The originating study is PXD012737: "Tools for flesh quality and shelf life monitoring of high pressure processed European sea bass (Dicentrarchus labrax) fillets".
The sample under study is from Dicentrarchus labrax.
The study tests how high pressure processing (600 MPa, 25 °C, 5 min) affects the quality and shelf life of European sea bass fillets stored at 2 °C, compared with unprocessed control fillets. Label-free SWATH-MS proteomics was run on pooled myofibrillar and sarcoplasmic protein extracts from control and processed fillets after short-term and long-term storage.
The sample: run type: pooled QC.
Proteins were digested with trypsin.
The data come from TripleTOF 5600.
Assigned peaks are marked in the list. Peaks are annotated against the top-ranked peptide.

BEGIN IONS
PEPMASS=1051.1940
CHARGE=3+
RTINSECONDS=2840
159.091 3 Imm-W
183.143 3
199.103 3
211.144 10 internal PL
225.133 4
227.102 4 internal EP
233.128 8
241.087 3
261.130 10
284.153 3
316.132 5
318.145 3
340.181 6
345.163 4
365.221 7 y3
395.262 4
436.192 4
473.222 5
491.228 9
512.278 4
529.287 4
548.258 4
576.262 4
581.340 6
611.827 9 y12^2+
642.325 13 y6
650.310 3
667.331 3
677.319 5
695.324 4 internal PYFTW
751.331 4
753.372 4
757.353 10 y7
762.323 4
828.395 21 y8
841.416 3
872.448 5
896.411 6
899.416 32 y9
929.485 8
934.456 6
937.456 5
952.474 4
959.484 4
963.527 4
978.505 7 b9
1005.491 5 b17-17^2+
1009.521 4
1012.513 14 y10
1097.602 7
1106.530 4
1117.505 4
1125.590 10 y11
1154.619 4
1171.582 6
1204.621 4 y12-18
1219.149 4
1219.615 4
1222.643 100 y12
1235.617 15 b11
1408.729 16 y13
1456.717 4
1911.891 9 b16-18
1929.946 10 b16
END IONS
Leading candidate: GKSALM(+15.99)FNLQEPYFTWPLIAADGGYAFK
ID confidence: very likely
PTMs: oxidation on M6; Elemental formula: C150H215N33O40S; Calculated mass: 3150.5525 Da; Share of listed intensity explained: 60%; Bond coverage: 11 of 27; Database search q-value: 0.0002; Source protein: Maltose/maltodextrin-binding periplasmic protein (malE, P0AEX9); Location: 169-196; Taxon: Escherichia coli; Precursor neutral mass: 3150.560 Da; Residues whose order the peaks leave open: G1-L9, Q10-E11, P12-T15, G23-Y25, A26-K28